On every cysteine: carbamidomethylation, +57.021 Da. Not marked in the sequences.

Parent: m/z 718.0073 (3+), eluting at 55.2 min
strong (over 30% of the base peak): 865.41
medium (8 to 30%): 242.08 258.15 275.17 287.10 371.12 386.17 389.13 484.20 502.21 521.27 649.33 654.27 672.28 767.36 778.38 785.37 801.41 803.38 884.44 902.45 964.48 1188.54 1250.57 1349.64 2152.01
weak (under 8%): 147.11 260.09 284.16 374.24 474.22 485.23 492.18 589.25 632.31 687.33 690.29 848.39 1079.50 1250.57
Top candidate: DGSELSTIVGNDVSEQM[Oxidation]VQK - 99%
Mods: oxidation on M17
Formula: C87H146N24O37S
Share of listed intensity explained: 91%
Measured neutral mass: 2151.000 Da
Residues the ladder does not order: D1-S3, G10-N11
Identified fragments: 147.11 y1, 275.17 y2, 374.24 y3, 521.27 y4, 649.33 y5, 778.38 y6, 865.41 y7, 964.48 y8, 1079.50 y9, 1250.57 y11, 1349.64 y12, 260.09 b3, 389.13 b4, 502.21 b5, 589.25 b6, 690.29 b7, 803.38 b8, 902.45 b9, 1188.54 b12, 258.15 y2-NH3, 632.31 y5-NH3, 801.41 y7-CH4SO, 848.39 y7-NH3, 242.08 b3-H2O, 371.12 b4-H2O, 484.20 b5-H2O, 672.28 b7-H2O, 785.37 b8-H2O, 884.44 b9-H2O, 474.22 a5, 2152.01 precursor, 287.10 int. GND, 386.17 int. VGND, 492.18 int. SEQM[Oxidation]

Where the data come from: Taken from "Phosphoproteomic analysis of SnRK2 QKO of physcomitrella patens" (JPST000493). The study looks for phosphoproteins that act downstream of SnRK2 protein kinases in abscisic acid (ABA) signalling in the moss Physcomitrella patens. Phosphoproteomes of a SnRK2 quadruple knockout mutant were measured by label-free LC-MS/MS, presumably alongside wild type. Recorded for this sample: organism: Physcomitrella patens. The sample was digested using trypsin. Mass spectrometer used: TripleTOF 5600.